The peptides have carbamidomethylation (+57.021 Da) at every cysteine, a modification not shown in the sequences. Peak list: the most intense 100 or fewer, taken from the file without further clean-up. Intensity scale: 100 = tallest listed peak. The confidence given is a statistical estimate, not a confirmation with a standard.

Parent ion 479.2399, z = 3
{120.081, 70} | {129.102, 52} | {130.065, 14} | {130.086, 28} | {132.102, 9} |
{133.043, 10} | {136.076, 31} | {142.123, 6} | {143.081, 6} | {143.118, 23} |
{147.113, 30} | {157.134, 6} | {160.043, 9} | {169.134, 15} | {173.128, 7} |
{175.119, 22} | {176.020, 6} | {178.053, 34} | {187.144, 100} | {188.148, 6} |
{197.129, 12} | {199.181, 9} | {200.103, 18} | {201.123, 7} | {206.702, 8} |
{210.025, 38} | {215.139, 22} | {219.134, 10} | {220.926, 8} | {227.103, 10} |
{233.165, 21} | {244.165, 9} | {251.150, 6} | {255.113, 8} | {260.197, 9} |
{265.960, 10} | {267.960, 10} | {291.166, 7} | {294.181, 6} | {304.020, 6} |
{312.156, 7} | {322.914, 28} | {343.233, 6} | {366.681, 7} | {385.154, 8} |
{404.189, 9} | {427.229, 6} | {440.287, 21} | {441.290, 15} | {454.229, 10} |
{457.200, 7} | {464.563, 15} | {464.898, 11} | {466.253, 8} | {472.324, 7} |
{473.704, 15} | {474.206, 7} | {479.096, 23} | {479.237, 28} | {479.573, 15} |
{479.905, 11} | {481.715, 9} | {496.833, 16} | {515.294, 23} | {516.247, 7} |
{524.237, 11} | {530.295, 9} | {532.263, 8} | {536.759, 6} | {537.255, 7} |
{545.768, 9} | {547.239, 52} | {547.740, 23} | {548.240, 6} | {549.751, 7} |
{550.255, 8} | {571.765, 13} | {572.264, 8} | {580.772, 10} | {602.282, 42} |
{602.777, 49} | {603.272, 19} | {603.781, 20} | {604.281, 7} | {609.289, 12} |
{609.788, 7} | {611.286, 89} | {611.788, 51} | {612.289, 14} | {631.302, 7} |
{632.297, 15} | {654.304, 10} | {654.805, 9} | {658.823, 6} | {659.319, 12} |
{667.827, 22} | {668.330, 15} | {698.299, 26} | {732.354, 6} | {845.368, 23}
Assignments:
120.081,immonium F
129.102,y1-H2O
130.086,y1-NH3
136.076,immonium Y
147.113,y1
187.144,a2
188.148,a2 M+1
197.129,b2-H2O
215.139,b2
294.181,y2
479.237,prec(3+)
479.573,prec(3+) M+1
479.905,prec(3+) M+2
481.715,y7(2+)
536.759,y8-H2O(2+)
537.255,y8-NH3(2+)
545.768,y8(2+)
571.765,b9(2+)
572.264,b9(2+) M+1
602.282,y9-H2O(2+)
602.777,y9-NH3(2+)
611.286,y9(2+)
611.788,y9(2+) M+1
612.289,y9(2+) M+2
658.823,y10-H2O(2+)
659.319,y10-NH3(2+)
667.827,y10(2+)
668.330,y10(2+) M+1
Proposed peptides:
1) TIMKPLEYQFK, carrying a potassium ion in place of a proton (+37.956 Da) at an undetermined site (confidence 0.90)
From protein: Transducin-like enhancer protein 6 (TLE6, Q9H808)
Location: 450-460
Protein's organism: Homo sapiens
Measured neutral mass: 1434.698 Da

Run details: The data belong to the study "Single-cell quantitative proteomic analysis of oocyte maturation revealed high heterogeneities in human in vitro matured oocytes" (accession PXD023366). Sample organism: Homo sapiens. Sample details: material: oocyte (single cell); time: metaphase II; treatment: in vitro maturation. The enzyme used for digestion was trypsin. Mass spectrometer: Q Exactive HF. Fragmentation method: HCD.